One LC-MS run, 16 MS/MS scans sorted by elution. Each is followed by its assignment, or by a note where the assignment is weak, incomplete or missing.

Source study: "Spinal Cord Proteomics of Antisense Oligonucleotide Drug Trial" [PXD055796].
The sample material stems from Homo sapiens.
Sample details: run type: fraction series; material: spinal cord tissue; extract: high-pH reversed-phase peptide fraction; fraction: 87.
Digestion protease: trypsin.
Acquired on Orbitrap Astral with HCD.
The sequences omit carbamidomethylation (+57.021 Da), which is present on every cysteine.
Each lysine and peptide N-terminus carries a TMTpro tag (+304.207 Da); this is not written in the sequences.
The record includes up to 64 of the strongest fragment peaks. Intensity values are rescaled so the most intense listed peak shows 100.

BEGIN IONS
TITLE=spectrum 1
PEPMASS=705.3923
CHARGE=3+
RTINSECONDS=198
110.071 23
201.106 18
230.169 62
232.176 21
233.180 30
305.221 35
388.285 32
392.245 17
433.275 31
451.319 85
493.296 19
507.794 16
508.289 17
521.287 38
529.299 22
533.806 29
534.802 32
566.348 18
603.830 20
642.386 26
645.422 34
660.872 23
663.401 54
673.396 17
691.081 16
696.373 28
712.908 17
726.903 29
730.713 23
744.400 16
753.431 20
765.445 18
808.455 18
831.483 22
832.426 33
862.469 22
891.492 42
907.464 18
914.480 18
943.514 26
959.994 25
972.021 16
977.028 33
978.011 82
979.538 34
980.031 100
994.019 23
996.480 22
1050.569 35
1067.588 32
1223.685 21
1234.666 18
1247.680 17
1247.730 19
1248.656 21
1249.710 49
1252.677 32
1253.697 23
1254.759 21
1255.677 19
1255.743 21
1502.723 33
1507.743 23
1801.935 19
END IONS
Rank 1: SHLGRPDGVPMPDK
Probability: 99%
Precursor mass error: -2.3 ppm
Share of listed intensity explained: 25%
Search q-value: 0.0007
Peak identities: {"451.32": "y1", "566.35": "y2", "663.40": "y3", "891.49": "y5", "392.25": "b1", "529.30": "b2", "642.39": "b3", "1067.59": "b7", "1223.69": "b9", "660.87": "b10++", "832.43": "b13++", "1050.57": "b7-NH3", "603.83": "b9-NH3++", "110.07": "imm. H"}

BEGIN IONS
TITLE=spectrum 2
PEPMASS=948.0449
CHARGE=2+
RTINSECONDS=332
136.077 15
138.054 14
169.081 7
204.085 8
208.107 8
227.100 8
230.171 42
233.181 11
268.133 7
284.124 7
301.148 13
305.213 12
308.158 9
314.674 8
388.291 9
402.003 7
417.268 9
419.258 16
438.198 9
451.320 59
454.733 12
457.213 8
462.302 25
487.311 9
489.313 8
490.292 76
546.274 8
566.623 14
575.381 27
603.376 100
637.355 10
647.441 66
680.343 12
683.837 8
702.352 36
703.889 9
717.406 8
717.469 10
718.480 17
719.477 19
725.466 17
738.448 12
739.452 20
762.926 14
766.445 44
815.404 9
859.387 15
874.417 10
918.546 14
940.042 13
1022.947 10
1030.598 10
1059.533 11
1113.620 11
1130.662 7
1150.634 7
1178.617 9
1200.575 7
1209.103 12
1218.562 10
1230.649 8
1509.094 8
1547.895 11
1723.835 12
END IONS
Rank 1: NALYPEGQAPVK
Probability: 99%
Precursor mass error: -3.0 ppm
Share of listed intensity explained: 46%
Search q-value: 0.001
Peak identities: {"451.32": "y1", "647.44": "y3", "718.48": "y4", "419.26": "b1", "490.29": "b2", "603.38": "b3", "766.45": "b4", "1230.65": "b9-H2O", "462.30": "a2", "575.38": "a3", "738.45": "a4", "227.10": "int(PE)", "284.12": "int(PEG)", "136.08": "imm. Y", "305.21": "cleaved tag"}

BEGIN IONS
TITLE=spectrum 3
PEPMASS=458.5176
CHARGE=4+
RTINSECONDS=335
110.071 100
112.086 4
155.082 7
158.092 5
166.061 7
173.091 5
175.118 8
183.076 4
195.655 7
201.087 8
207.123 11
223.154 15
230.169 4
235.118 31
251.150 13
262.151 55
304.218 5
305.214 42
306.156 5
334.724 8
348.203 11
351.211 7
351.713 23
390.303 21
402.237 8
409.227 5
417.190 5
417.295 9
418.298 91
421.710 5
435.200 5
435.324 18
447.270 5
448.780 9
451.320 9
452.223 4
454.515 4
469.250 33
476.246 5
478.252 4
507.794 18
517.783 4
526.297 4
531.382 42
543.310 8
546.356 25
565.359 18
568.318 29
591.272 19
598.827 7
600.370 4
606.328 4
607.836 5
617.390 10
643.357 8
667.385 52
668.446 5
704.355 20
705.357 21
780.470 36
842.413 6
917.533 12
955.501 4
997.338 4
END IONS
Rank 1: LQAEAPHIVVGT(-h2o)PGR
Probability: 85%
Precursor mass error: -1.3 ppm
Share of listed intensity explained: 66%
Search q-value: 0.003
Peak identities: {"175.12": "y1", "469.25": "y5", "568.32": "y6", "667.39": "y7", "780.47": "y8", "917.53": "y9", "507.79": "y10++", "543.31": "y11++", "607.84": "y12++", "643.36": "y13++", "418.30": "b1", "546.36": "b2", "617.39": "b3", "526.30": "b7++", "158.09": "y1-NH3", "452.22": "y5-NH3", "598.83": "y12-H2O++", "600.37": "b3-NH3", "517.78": "b7-NH3++", "390.30": "a1", "155.08": "int(PG)", "173.09": "int(AE-CO)", "183.08": "int(AE-H2O)", "201.09": "int(AE)", "207.12": "int(PH-CO)", "223.15": "int(HI-CO)", "235.12": "int(PH)", "251.15": "int(HI)", "306.16": "int(APH)", "348.20": "int(PHI)", "435.20": "int(EAPH)", "447.27": "int(PHIV)", "110.07": "imm. H", "112.09": "imm. R-NH3", "305.21": "cleaved tag"}

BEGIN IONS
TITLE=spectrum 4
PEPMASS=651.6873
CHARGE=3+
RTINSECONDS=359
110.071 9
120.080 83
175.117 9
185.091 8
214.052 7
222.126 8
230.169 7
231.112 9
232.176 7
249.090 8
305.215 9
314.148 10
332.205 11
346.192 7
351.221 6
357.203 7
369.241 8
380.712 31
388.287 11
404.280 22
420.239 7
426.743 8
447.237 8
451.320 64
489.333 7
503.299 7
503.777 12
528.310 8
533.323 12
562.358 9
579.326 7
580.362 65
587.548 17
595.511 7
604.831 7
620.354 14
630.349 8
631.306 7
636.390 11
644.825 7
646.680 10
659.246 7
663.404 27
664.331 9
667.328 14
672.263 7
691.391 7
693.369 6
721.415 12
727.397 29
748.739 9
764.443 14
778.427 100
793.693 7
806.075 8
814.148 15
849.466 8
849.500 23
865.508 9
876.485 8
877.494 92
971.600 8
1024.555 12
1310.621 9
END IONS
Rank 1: VESTGVFTTM(ox)EK
Probability: 99%
Precursor mass error: -1.1 ppm
Share of listed intensity explained: 56%
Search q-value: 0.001
Peak identities: {"451.32": "y1", "580.36": "y2", "727.40": "y3", "404.28": "b1", "533.32": "b2", "620.35": "b3", "721.42": "b4", "778.43": "b5", "877.49": "b6", "1024.56": "b7", "562.36": "y2-H2O", "764.44": "y4-CH4SO", "849.50": "a6", "249.09": "int(TM(ox))", "120.08": "imm. F", "305.22": "cleaved tag"}

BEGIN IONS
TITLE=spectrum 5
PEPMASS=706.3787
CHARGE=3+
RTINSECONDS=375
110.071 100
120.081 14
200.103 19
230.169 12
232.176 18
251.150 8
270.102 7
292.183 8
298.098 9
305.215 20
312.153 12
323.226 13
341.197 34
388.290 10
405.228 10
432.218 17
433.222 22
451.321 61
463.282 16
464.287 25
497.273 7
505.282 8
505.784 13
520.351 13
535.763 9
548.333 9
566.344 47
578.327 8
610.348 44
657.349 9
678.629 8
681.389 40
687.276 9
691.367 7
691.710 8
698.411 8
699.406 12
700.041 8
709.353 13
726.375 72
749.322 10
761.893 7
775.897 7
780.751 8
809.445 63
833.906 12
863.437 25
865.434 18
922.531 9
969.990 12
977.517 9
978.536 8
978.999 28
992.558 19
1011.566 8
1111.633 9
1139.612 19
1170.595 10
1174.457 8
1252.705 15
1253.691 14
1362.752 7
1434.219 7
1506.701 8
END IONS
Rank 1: GTFAQLSELHCDK at M+3
Probability: 99%
Share of listed intensity explained: 53%
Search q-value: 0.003
Peak identities: {"451.32": "y1", "566.34": "y2", "726.38": "y3", "863.44": "y4", "432.22": "y4++", "463.28": "b2", "610.35": "b3", "681.39": "b4", "809.45": "b5", "922.53": "b6", "548.33": "y2-H2O", "709.35": "y3-NH3", "200.10": "int(AQ)", "251.15": "int(LH)", "270.10": "int(HC-CO)", "298.10": "int(HC)", "110.07": "imm. H", "120.08": "imm. F", "305.22": "cleaved tag"}

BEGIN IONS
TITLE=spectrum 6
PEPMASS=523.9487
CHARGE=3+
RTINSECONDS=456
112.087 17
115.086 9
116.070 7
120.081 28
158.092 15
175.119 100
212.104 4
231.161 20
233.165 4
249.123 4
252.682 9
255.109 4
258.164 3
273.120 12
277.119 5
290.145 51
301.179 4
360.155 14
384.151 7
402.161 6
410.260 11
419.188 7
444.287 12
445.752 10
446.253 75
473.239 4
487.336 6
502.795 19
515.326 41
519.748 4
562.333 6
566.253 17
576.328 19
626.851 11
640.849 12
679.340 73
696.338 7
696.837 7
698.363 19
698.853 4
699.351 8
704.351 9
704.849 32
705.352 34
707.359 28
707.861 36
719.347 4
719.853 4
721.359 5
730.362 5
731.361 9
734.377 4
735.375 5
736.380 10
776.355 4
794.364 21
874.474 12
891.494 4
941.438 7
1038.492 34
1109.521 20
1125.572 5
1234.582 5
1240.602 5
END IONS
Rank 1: RAPFDLFEN(deam)R
Probability: 99%
Precursor mass error: -1.9 ppm
Share of listed intensity explained: 67%
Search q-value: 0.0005
Peak identities: {"175.12": "y1", "290.15": "y2", "419.19": "y3", "566.25": "y4", "679.34": "y5", "794.36": "y6", "941.44": "y7", "1038.49": "y8", "519.75": "y8++", "1109.52": "y9", "231.16": "b1++", "891.49": "b5", "446.25": "b5++", "502.80": "b6++", "576.33": "b7++", "640.85": "b8++", "698.36": "b9++", "158.09": "y1-NH3", "273.12": "y2-NH3", "402.16": "y3-NH3", "776.36": "y6-H2O", "515.33": "b2-NH3", "258.16": "b2-NH3++", "874.47": "b5-NH3", "249.12": "int(FE-CO)", "277.12": "int(FE)", "360.16": "int(PFD)", "473.24": "int(PFDL)", "112.09": "imm. R-NH3", "120.08": "imm. F"}

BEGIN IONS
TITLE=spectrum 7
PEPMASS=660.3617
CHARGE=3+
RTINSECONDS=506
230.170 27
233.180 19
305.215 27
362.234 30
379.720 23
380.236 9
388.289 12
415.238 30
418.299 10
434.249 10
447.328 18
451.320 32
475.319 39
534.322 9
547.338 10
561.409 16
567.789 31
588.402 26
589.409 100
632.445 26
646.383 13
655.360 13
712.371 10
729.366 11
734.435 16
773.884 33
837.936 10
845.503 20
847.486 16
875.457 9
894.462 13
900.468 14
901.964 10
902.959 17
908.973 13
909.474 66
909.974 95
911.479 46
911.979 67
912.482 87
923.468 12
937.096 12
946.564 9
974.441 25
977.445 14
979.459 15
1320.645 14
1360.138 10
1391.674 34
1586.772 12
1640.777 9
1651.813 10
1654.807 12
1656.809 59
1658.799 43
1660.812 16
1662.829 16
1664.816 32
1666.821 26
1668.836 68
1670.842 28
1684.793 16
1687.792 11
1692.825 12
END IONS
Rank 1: GILAADESVGSMAK + a sodium ion in place of a proton (+21.982 Da) (site open)
Probability: 35%
Peak identities: {"451.32": "y1", "567.79": "y8++", "1320.65": "y10", "1391.67": "y11", "362.23": "b1", "475.32": "b2", "588.40": "b3", "845.50": "b6", "447.33": "a2", "305.22": "cleaved tag"}

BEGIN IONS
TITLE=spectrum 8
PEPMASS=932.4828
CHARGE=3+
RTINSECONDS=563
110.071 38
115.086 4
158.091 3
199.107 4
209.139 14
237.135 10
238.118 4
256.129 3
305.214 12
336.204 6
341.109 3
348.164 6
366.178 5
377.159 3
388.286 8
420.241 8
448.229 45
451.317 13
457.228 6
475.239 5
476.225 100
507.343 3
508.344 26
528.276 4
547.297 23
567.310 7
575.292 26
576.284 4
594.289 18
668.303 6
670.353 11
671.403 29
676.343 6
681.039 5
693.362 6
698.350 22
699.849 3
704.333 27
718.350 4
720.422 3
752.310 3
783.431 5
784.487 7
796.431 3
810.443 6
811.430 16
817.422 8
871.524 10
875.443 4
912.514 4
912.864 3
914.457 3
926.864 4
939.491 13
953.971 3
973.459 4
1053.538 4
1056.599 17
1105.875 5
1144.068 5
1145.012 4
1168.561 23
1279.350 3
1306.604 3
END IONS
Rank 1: DFMIQGGDPTGTGRGGASIYGK at M+2
Probability: 90%
Share of listed intensity explained: 33%
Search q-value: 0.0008
Peak identities: {"451.32": "y1", "508.34": "y2", "671.40": "y3", "336.20": "y3++", "784.49": "y4", "871.52": "y5", "1056.60": "y8", "420.24": "b1", "567.31": "b2", "698.35": "b3", "811.43": "b4", "939.49": "b5", "1053.54": "b7", "1168.56": "b8", "670.35": "a3", "238.12": "int(PTG-H2O)", "256.13": "int(PTG)", "305.21": "cleaved tag"}

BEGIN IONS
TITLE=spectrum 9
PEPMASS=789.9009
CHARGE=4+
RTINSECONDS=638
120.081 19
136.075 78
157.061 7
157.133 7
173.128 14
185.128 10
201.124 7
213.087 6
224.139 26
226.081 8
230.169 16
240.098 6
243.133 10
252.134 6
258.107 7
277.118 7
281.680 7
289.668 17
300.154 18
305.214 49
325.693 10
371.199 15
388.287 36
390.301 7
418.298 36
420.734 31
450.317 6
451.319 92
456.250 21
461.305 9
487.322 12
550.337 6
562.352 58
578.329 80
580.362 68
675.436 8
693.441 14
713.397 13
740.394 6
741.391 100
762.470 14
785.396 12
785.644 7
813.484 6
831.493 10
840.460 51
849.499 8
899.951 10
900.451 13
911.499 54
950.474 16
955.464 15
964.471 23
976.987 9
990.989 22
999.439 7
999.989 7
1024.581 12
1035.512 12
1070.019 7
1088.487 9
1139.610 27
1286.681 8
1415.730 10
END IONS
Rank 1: no confident match

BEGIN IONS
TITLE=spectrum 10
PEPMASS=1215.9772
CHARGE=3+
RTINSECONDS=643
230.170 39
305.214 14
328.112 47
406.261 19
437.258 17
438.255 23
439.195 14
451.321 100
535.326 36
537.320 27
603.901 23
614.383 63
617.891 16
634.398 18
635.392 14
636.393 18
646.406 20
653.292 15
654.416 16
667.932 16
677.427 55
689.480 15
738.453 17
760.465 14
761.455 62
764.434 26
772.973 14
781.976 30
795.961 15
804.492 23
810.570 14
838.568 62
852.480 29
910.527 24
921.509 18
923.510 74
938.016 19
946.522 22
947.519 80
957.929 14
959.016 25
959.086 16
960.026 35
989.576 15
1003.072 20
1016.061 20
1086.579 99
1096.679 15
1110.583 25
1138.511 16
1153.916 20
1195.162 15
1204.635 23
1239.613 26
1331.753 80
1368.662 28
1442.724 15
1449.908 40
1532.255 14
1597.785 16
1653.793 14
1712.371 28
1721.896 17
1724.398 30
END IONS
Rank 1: TKPIWTRN(deam)PDDITQEEYGEFYK at M+2
Probability: 40%
Runners-up: TKPIWTRNPDDITQEEYGEFYK at M+3 (confidence 40%); TKPIWTRNPDDITQ(deam)EEYGEFYK at M+2 (confidence 5%)
Peak identities for the first candidate: {"451.32": "y1", "614.38": "y2", "761.46": "y3", "947.52": "y5", "1110.58": "y6", "1239.61": "y7", "1368.66": "y8", "1597.79": "y10", "406.26": "b1", "838.57": "b2", "617.89": "b5++", "959.02": "b11-NH3++", "810.57": "a2", "328.11": "int(N(deam)PD)", "305.21": "cleaved tag"}

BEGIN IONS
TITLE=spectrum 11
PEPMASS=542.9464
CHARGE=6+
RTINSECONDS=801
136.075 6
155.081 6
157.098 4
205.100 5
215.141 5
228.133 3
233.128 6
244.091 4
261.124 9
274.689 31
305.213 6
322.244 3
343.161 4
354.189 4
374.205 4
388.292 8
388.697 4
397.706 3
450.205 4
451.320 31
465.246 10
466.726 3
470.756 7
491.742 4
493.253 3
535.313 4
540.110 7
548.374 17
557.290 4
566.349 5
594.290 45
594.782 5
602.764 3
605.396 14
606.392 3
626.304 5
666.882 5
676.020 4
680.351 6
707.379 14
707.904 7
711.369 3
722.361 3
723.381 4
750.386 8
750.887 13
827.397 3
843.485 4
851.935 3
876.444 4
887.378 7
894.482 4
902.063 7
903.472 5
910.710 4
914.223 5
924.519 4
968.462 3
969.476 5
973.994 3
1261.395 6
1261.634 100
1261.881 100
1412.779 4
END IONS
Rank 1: CELSSSVQTDINLPYLTMDSSGPK at M+2
Probability: 90%
Share of listed intensity explained: 33%
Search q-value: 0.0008
Peak identities: {"451.32": "y1", "548.37": "y2", "274.69": "y2++", "605.40": "y3", "894.48": "y6", "750.39": "y11++", "465.25": "b1", "594.29": "b2", "707.38": "b3", "968.46": "b6", "343.16": "int(DIN)", "374.21": "int(LPY)", "136.08": "imm. Y", "305.21": "cleaved tag", "750.89": "y11++ isotope"}

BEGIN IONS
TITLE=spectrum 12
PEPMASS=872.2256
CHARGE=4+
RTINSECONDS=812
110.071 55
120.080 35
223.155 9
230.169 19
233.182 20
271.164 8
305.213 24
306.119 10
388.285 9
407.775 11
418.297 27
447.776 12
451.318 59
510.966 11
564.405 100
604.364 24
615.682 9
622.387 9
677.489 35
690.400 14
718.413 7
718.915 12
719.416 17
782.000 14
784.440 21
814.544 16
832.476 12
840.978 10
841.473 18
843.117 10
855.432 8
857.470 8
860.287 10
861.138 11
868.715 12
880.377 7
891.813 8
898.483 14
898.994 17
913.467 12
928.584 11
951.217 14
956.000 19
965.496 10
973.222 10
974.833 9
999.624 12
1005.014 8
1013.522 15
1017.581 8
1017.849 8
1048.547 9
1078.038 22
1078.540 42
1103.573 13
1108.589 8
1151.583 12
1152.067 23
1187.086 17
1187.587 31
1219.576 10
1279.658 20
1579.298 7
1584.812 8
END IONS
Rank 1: LADIDKDGMLDDDEFALANHLIK at M+1
Probability: 99%
Share of listed intensity explained: 64%
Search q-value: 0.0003
Peak identities: {"451.32": "y1", "564.41": "y2", "677.49": "y3", "814.54": "y4", "407.78": "y4++", "928.58": "y5", "999.62": "y6", "418.30": "b1", "604.36": "b3", "832.48": "b5", "690.40": "b7++", "718.92": "b8++", "784.44": "b9++", "840.98": "b10++", "898.48": "b11++", "956.00": "b12++", "1013.52": "b13++", "1078.04": "b14++", "1151.58": "b15++", "1187.09": "b16++", "1005.01": "b13-NH3++", "110.07": "imm. H", "120.08": "imm. F", "305.21": "cleaved tag", "719.42": "b8++ isotope", "841.47": "b10++ isotope", "1078.54": "b14++ isotope", "1187.59": "b16++ isotope"}

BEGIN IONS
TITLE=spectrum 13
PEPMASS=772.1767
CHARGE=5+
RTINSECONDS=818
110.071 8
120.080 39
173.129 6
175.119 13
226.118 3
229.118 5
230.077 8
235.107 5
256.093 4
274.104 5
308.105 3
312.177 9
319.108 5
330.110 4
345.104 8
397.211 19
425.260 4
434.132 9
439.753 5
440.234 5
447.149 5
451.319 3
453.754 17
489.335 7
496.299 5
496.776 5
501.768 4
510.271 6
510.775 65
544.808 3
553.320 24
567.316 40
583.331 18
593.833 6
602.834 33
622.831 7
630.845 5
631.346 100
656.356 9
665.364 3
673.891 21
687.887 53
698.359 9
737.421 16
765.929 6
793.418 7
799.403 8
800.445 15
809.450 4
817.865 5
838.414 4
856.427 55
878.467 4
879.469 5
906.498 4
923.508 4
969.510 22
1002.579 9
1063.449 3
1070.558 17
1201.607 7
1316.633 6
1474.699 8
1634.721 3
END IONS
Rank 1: TYSHLNIAGLVGSIDNDFCGTDMTIGTDSALHR at M+1
Probability: 99%
Share of listed intensity explained: 85%
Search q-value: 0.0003
Peak identities: {"175.12": "y1", "312.18": "y2", "425.26": "y3", "496.30": "y4", "583.33": "y5", "698.36": "y6", "799.40": "y7", "856.43": "y8", "969.51": "y9", "1070.56": "y10", "1201.61": "y11", "1316.63": "y12", "1474.70": "y14", "1634.72": "y15", "817.87": "y15++", "1063.45": "y19++", "656.36": "b3", "793.42": "b4", "397.21": "b4++", "906.50": "b5", "453.75": "b5++", "510.78": "b6++", "567.32": "b7++", "602.83": "b8++", "631.35": "b9++", "687.89": "b10++", "737.42": "b11++", "765.93": "b12++", "809.45": "b13++", "923.51": "b15++", "838.41": "y8-H2O", "501.77": "b6-H2O++", "593.83": "b8-H2O++", "622.83": "b9-NH3++", "800.45": "b13-H2O++", "229.12": "int(ID)", "230.08": "int(DN)", "256.09": "int(GTD-H2O)", "274.10": "int(GTD)", "308.11": "int(FC)", "319.11": "int(CGT)", "345.10": "int(DND)", "434.13": "int(CGTD)", "110.07": "imm. H", "120.08": "imm. F"}

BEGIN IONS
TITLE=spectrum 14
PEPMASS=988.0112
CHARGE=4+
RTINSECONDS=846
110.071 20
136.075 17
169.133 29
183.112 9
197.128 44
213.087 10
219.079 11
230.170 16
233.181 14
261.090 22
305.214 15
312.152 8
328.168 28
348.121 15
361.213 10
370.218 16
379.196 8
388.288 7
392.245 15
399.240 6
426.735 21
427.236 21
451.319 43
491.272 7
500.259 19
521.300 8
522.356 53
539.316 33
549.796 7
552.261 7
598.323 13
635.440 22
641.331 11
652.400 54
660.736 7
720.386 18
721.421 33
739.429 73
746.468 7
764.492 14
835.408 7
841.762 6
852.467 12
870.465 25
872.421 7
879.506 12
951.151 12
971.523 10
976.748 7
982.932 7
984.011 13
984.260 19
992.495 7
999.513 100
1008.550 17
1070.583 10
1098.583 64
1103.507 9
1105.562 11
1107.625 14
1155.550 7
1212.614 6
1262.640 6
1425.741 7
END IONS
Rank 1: SFISMEVPVMVVN(deam)GKDDMHDVEDELAK at M+1
Probability: 90%
Share of listed intensity explained: 74%
Peak identities: {"451.32": "y1", "522.36": "y2", "635.44": "y3", "764.49": "y4", "879.51": "y5", "1008.55": "y6", "1107.63": "y7", "1105.56": "y14++", "1212.61": "y16++", "841.76": "y17+++", "392.25": "b1", "539.32": "b2", "652.40": "b3", "739.43": "b4", "870.47": "b5", "999.51": "b6", "1098.58": "b7", "1425.74": "b10", "746.47": "y4-H2O", "521.30": "b2-H2O", "721.42": "b4-H2O", "852.47": "b5-H2O", "971.52": "a6", "1070.58": "a7", "169.13": "int(VP-CO)", "197.13": "int(VP)", "219.08": "int(SM)", "261.09": "int(ME)", "328.17": "int(PVM)", "348.12": "int(SME)", "427.24": "int(VPVM)", "641.33": "int(PVMVVN(deam))", "720.39": "int(N(deam)GKD)", "110.07": "imm. H", "305.21": "cleaved tag"}

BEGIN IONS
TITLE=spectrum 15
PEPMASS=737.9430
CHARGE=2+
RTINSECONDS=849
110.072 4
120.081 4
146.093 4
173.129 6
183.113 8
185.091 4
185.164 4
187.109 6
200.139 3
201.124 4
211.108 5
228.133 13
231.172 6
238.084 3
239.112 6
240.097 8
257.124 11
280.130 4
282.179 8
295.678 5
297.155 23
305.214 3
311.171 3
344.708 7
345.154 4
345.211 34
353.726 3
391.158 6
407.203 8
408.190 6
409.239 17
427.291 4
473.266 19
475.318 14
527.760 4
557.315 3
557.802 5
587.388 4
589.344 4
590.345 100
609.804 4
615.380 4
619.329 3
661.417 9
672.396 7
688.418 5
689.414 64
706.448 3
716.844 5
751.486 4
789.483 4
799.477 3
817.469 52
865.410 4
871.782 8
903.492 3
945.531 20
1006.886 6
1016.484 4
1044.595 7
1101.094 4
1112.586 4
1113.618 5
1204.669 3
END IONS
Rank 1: GIDVQQVSLVI
Probability: 99%
Precursor mass error: -0.9 ppm
Share of listed intensity explained: 53%
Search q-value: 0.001
Peak identities: {"231.17": "y2", "475.32": "b2", "590.35": "b3", "689.41": "b4", "817.47": "b5", "945.53": "b6", "1044.60": "b7", "1113.62": "b8-H2O", "661.42": "a4", "173.13": "int(SL-CO)", "183.11": "int(SL-H2O)", "187.11": "int(VS)", "200.14": "int(VQ-CO)", "201.12": "int(SL)", "228.13": "int(VQ)", "257.12": "int(QQ)", "305.21": "cleaved tag"}

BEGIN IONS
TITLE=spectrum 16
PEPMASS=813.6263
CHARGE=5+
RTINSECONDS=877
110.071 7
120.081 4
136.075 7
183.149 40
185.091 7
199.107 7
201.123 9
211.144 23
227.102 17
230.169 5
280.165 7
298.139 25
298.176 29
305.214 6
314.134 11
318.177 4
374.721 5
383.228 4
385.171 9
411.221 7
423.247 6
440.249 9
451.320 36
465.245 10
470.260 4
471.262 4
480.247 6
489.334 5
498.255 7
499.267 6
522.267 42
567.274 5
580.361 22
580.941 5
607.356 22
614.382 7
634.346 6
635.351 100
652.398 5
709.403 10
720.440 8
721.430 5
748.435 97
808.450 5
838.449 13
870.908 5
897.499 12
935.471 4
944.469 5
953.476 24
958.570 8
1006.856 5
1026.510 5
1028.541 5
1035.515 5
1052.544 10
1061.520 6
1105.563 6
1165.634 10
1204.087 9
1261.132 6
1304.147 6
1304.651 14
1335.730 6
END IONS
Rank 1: CGLLPISPEALSLGEVAYHDYHGILVDEEEK at M+2
Probability: 99%
Share of listed intensity explained: 83%
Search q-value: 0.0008
Peak identities: {"451.32": "y1", "580.36": "y2", "709.40": "y3", "838.45": "y4", "953.48": "y5", "1052.54": "y6", "1165.63": "y7", "1335.73": "y9", "944.47": "y13++", "1061.52": "y15++", "1204.09": "y18++", "1304.15": "y20++", "1035.52": "y25+++", "1105.56": "y27+++", "465.25": "b1", "522.27": "b2", "635.35": "b3", "748.44": "b4", "958.57": "b6", "935.47": "y5-H2O", "607.36": "a3", "720.44": "a4", "183.15": "int(LP-CO)", "185.09": "int(SP)", "199.11": "int(PE-CO)", "201.12": "int(IS)", "211.14": "int(LP)", "227.10": "int(PE)", "280.17": "int(PIS-H2O)", "298.14": "int(PEA)", "298.18": "int(PIS)", "314.13": "int(SPE)", "385.17": "int(SPEA)", "411.22": "int(PEAL)", "498.26": "int(PEALS)", "110.07": "imm. H", "136.08": "imm. Y", "305.21": "cleaved tag", "1304.65": "y20++ isotope"}